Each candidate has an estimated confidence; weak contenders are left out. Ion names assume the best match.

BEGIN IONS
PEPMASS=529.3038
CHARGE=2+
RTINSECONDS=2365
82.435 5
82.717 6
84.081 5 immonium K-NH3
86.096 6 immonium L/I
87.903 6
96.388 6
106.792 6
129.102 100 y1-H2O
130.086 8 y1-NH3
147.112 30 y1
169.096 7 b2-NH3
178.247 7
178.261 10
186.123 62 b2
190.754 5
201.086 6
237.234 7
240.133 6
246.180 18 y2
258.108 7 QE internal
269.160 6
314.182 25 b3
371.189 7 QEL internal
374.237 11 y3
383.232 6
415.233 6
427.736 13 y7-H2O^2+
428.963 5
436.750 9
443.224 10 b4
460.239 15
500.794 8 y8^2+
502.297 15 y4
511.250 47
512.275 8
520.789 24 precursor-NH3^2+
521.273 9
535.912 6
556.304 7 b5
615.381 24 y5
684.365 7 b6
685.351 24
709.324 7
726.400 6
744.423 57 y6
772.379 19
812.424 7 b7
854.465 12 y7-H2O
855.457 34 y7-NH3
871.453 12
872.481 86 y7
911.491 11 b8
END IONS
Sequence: GKQELQQVK (firm)
PTMs: none
Molecular formula: C45H80N14O15
Calculated monoisotopic mass: 1056.5928 Da
Explained intensity: 70%
Backbone bonds with an ion: 8 of 8
Order not fixed by the main ion series: none
Apparently also in the isolation window: STVSPQPESK, 2+, precursor 530.27. Ions: 460.24 y4, 685.35 y6, 772.38 y7, 871.45 y8

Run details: Conditions of this sample: organism: Saccharomyces cerevisiae. Protease for the digest: trypsin. Fragmentation method: HCD.